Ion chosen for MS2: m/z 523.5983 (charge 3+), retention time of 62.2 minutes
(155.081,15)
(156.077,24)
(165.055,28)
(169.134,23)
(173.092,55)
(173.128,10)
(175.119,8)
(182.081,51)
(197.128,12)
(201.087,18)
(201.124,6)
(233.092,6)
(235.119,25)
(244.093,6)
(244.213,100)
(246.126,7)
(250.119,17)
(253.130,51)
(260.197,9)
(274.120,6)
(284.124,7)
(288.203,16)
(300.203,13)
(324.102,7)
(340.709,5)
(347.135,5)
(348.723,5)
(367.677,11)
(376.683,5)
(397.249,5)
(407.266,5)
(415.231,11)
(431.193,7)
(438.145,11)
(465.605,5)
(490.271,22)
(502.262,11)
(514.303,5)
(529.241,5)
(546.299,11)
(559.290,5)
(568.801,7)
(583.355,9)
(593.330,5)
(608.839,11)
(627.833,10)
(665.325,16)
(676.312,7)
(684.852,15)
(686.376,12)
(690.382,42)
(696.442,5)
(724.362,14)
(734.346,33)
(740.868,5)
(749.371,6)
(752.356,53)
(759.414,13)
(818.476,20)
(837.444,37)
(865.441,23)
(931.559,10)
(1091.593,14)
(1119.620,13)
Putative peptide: AENYC[+57.0215]IKPADFLK - 99%
Elemental formula: C71H109N17O21S
Calculated monoisotopic mass: 1567.7705 Da
Mass error: +1.7 ppm
Backbone bonds with an ion: 10 of 12
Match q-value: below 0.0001
Measured neutral mass: 1567.773 Da
Residues whose order the peaks leave open: A9-D10, L12-K13
Ion assignments:
m/z 173.092: a2
m/z 690.382: y6
m/z 818.476: y7
m/z 201.087: b2
m/z 684.852: y11^2+
m/z 1091.593: y9
m/z 438.145: NYC[+57.0215] internal
m/z 546.299: y9^2+
m/z 931.559: y8
m/z 627.833: y10^2+
m/z 260.197: y2
m/z 284.124: PAD internal
m/z 431.193: PADF internal
m/z 749.371: y12^2+
m/z 740.868: y12-NH3^2+
m/z 593.330: y5
m/z 407.266: y3

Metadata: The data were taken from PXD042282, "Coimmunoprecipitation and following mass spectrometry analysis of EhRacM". The origin of the sample is Entamoeba histolytica HM-1:IMSS. Sample details: strain: HM-1:IMSS; material: trophozoites; genotype: HA-EhRacM overexpression; treatment: DSP crosslinking; medium: BIS medium; extract: anti-HA co-immunoprecipitation eluate. Cleavage enzyme: trypsin. Mass spectrometer: Orbitrap Fusion Lumos.